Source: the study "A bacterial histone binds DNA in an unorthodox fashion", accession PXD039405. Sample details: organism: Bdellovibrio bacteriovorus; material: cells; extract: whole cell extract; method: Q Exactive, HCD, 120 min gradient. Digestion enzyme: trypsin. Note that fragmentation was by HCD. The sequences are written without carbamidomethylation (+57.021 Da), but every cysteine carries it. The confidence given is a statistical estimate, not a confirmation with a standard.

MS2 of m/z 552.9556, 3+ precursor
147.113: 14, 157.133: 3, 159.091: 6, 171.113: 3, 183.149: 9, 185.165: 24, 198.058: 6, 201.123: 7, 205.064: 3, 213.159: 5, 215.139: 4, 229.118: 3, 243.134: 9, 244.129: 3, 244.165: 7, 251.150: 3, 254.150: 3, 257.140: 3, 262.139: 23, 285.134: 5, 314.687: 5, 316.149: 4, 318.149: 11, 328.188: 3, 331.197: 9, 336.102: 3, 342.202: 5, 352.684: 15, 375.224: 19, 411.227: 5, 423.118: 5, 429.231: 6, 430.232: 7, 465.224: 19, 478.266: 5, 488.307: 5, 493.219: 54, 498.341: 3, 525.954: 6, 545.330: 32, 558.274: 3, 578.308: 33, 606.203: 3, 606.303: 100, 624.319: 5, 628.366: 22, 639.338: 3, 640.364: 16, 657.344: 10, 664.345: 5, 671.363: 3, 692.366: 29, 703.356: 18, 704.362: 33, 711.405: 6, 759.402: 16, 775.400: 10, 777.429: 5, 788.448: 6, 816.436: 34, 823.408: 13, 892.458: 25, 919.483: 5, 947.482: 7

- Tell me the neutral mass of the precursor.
  Multiplying (m/z − 1.00728) by 3 gives a neutral mass of 1655.845 Da.

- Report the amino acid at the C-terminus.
  That is lysine (K).

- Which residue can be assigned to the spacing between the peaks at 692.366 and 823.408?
  A difference of 131.042 is observed; it matches methionine (M), residue mass 131.040.

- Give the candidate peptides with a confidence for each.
  EPFHIPLMM[Oxidation]GLLDK [99%]

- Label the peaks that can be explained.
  {"b5-18": 606.30, "b4-18": 493.22, "b7-18": 816.44, "y5": 545.33, "y6": 692.37, "y2": 262.14, "y6-64": 628.37, "y3": 375.22, "b6-18": 703.36, "y7-64": 759.40, "y1": 147.11, "y7": 823.41, "int M[Oxidation]GL": 318.15, "b8-18": 947.48, "int LD-28": 201.12, "y4": 488.31, "int FH": 285.13, "b5": 624.32, "int FH-28": 257.14, "y2-18": 244.13, "int LD": 229.12, "int HI": 251.15, "int M[Oxidation]G": 205.06, "int MM[Oxidation]G": 336.10, "int GL": 171.11}
Likely also present: IEVSVELIAPIAM[Oxidation]EK (3+, m/z 553.31): b2 243.13, b3 342.20, b4 429.23, b6 657.34, y6 704.36, y7 775.40